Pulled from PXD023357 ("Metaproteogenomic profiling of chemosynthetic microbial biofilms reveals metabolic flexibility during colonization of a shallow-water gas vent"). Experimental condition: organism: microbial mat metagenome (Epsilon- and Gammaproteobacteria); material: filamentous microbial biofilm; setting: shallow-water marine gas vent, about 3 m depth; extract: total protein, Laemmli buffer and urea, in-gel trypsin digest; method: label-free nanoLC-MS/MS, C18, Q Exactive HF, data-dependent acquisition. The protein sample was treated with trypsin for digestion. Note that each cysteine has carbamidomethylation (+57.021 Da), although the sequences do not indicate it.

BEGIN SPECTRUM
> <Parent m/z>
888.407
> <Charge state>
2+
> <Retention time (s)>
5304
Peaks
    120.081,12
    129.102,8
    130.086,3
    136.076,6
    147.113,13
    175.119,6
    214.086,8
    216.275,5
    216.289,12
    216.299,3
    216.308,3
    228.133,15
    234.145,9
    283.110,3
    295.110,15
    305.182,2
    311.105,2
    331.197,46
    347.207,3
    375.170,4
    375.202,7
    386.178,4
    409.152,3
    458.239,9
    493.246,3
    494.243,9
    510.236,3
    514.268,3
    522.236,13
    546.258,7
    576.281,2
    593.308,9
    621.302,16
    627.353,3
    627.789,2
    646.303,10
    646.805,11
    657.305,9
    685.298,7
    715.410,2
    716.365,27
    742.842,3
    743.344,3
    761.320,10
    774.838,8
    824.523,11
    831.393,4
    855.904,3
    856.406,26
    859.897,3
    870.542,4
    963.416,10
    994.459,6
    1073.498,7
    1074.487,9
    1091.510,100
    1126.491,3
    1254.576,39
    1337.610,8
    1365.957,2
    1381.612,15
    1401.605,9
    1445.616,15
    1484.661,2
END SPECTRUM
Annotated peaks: 147.113: y1 +K | 234.145: y2 +S | 331.197: y3 +P | 716.365: y6 +NRD | 831.393: y7 +D | 994.459: y8 +Y | 1091.510: y9 +P | 546.258: y9++ | 1254.576: y10 +Y | 627.789: y10++ | 1401.605: y11 +M(ox) | 774.838: y12++ +F | 859.897: y14++ +GI | 228.133: b3 +GGI | 375.202: b4 +F | 522.236: b5 +M(ox) | 685.298: b6 +Y | 1445.616: b12 | 129.102: y1-H2O | 130.086: y1-NH3 | 1073.498: y9-H2O | 1074.487: y9-NH3 | 1337.610: y11-CH4SO | 742.842: y12-CH4SO++ | 458.239: b5-CH4SO | 621.302: b6-CH4SO | 1381.612: b12-CH4SO | 347.207: a4 | 494.243: a5 | 657.305: a6 | 856.406: precursor-CH4SO++ | 283.110: internal M(ox)Y-CO | 295.110: internal FM(ox) | 311.105: internal M(ox)Y | 386.178: internal DNR | 761.320: internal PYDNRD | 120.081: immonium F | 136.076: immonium Y | 743.344: y12-CH4SO++ iso1
Ranking:
  GGIFM(ox)YPYDNRDPSK: 99%
PTMs: oxidation on M5; Monoisotopic mass: 1774.7985 Da; Bond coverage: 11 of 14; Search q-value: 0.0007